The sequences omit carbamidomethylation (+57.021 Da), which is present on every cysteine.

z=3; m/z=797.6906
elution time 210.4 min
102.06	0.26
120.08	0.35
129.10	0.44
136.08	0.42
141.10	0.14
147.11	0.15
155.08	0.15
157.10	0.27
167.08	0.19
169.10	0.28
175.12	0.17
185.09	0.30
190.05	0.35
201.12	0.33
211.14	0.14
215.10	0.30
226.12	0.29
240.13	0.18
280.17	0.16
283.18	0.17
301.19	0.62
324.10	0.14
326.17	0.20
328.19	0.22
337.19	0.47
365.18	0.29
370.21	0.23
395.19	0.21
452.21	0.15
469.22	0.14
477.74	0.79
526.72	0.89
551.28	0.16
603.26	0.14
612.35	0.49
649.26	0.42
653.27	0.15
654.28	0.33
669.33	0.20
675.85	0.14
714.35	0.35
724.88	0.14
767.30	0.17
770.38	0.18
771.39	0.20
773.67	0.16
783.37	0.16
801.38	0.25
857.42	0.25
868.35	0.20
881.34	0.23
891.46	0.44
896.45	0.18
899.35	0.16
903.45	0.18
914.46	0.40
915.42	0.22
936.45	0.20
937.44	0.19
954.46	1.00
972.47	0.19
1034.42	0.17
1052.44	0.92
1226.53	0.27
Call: VGS[+79.9663]PLDYSLVDLPSTNGQS[+79.9663]PGK
Confidence: 99%
Molecular formula: C97H157N25O41P2; Precursor error: +2.3 ppm; Intensity explained: 63%; Bonds covered: 10 of 21; From protein: Remodeling and spacing factor 1 (RSF1, Q96T23); Residues: 1357-1378; Measured neutral mass: 2390.050 Da
Peak identities: 147.11 = y1 | 301.19 = y3 | 653.27 = y6 | 868.35 = y8 | 1052.44 = y10 | 526.72 = y10^2 | 157.10 = b2 | 324.10 = b3 | 649.26 = b6 | 899.35 = b8 | 1226.53 = b11 | 283.18 = y3-18 | 370.21 = y4-98 | 669.33 = y7-98 | 770.38 = y8-98 | 857.42 = y9-98 | 954.46 = y10-98 | 1034.42 = y10-18 | 477.74 = y10-98^2 | 226.12 = b3-98 | 551.28 = b6-98 | 714.35 = b7-98 | 801.38 = b8-98 | 881.34 = b8-18 | 914.46 = b9-98 | 129.10 = a2 | 155.08 = PG internal | 167.08 = PS-18 internal | 185.09 = PS internal | 201.12 = SL internal | 211.14 = PL internal | 215.10 = VD internal | 326.17 = PLD internal | 328.19 = LVD internal | 136.08 = imm. Y

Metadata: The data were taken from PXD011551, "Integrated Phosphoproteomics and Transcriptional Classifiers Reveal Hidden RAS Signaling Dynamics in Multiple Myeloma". The material is from Homo sapiens. Sample details: health: multiple myeloma; strain: AMO-1; extract: phosphopeptide enrichment (Fe3+-IMAC). Digestion protease: trypsin. Instrument used: Q Exactive Plus. Fragmentation used: HCD.